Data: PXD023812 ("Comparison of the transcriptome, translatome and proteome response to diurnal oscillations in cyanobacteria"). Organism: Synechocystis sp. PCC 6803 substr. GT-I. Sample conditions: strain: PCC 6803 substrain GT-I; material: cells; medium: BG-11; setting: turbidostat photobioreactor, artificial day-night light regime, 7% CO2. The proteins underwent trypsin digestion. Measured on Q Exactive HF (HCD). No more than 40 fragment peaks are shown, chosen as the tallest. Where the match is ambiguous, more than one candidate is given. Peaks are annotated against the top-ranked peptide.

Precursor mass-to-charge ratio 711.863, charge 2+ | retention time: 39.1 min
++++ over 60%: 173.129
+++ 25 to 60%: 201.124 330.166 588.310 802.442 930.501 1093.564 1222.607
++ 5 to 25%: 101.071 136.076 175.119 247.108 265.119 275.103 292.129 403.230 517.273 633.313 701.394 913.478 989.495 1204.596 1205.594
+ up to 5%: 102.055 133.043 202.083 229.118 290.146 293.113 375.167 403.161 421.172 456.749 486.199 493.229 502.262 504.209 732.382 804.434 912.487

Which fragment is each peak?
175.119 (y1 +R), 290.146 (y2 +D), 403.230 (y3 +I), 517.273 (y4 +N), 588.310 (y5 +A), 701.394 (y6 +L), 802.442 (y7 +T), 930.501 (y8 +Q), 1093.564 (y9 +Y), 1222.607 (y10 +E), 201.124 (b2 +TV), 330.166 (b3 +E), 493.229 (b4 +Y), 912.487 (y8-H2O), 913.478 (y8-NH3), 456.749 (y8-H2O++), 1204.596 (y10-H2O), 173.129 (a2), 229.118 (VE internal), 265.119 (EY-CO internal), 275.103 (EY-H2O internal), 292.129 (YQ internal), 293.113 (EY internal), 403.161 (EYQ-H2O internal), 421.172 (EYQ internal), 101.071 (immonium Q), 102.055 (immonium E), 136.076 (immonium Y), 1205.594 (y10-H2O isotope)

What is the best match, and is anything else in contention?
{"TVEYQTLANIDR": "99%"}

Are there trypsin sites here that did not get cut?
Missed cleavages: none.

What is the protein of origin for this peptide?
Processing protease (ymxG, P74016), residues 233 to 244.

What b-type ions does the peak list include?
b2, b3 and b4.

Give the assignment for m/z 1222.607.
That peak, m/z 1222.607, is y10: the last 10 residues (EYQTLANIDR), charge 1+.